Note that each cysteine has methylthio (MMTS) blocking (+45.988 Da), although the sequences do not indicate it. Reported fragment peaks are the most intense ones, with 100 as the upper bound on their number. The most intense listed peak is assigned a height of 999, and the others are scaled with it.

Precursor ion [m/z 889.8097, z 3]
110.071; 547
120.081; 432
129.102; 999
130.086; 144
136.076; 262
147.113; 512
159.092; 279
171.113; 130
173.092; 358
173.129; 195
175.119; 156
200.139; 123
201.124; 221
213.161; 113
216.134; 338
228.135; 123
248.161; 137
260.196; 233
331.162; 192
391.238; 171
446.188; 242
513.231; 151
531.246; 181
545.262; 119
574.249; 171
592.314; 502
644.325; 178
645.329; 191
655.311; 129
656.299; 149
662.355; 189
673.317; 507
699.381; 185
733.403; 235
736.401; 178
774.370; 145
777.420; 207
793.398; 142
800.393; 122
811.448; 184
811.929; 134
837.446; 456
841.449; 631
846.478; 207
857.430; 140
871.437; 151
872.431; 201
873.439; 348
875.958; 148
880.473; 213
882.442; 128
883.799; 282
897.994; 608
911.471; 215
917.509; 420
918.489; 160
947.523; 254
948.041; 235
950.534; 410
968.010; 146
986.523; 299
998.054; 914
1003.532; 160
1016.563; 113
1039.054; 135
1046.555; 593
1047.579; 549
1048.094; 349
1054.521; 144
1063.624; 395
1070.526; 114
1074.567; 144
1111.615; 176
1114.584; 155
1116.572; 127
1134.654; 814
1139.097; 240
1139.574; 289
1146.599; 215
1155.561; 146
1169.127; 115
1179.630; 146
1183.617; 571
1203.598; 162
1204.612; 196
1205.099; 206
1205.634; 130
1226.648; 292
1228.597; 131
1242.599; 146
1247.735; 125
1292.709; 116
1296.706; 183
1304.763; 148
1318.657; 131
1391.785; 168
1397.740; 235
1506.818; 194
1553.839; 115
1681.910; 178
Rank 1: SKDDQVTVIGAGVTLHEALAAAEMLK
Assignment confidence: confident
Elemental formula: C115H195N31O39S
Share of listed intensity explained: 62%
Source protein: Transketolase (Tkt, P50137)
Position in protein: 498-523
Protein's organism: Rattus norvegicus
Residues whose order the peaks leave open: S1-K2, G10-A11, G12-V13
Identified fragments: 110.071 = Imm-H | 129.102 = y1-H2O | 130.086 = y1-NH3 | 147.113 = y1 | 171.113 = internal IG | 173.129 = internal VT-CO | 200.139 = internal QV-CO | 201.124 = internal VT | 213.161 = internal VI | 216.134 = b2 | 228.135 = internal QV | 260.196 = y2 | 331.162 = b3 | 391.238 = y3 | 446.188 = b4 | 574.249 = b5 | 592.314 = y11 2+ | 645.329 = y6-NH3 | 655.311 = b6-H2O | 656.299 = b6-NH3 | 662.355 = y6 | 673.317 = b6 | 699.381 = y13 2+ | 733.403 = y7 | 774.370 = b7 | 777.420 = y15 2+ | 841.449 = y17 2+ | 846.478 = y8 | 873.439 = b8 | 875.958 = b17 2+ | 883.799 = precursor-H2O 3+ | 897.994 = y18 2+ | 911.471 = b18 2+ | 917.509 = y9 | 947.523 = y19 2+ | 968.010 = b19 2+ | 986.523 = b9 | 998.054 = y20 2+ | 1003.532 = b20 2+ | 1039.054 = b21 2+ | 1046.555 = y10 | 1047.579 = y21 2+ | 1074.567 = b22 2+ | 1111.615 = y22 2+ | 1114.584 = b11 | 1139.097 = b23 2+ | 1169.127 = y23 2+ | 1183.617 = y11 | 1204.612 = b24 2+ | 1226.648 = y24 2+ | 1296.706 = y12 | 1397.740 = y13 | 1553.839 = y15 | 1681.910 = y17

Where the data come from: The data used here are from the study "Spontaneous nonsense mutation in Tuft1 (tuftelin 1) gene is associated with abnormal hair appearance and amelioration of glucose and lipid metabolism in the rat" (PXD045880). The analysed material came from Rattus norvegicus. Sample conditions: strain: BXH6 recombinant inbred; material: liver; genotype: wild type. The proteins underwent trypsin digestion. Acquisition details: instrument Orbitrap Exploris 480, fragmentation HCD.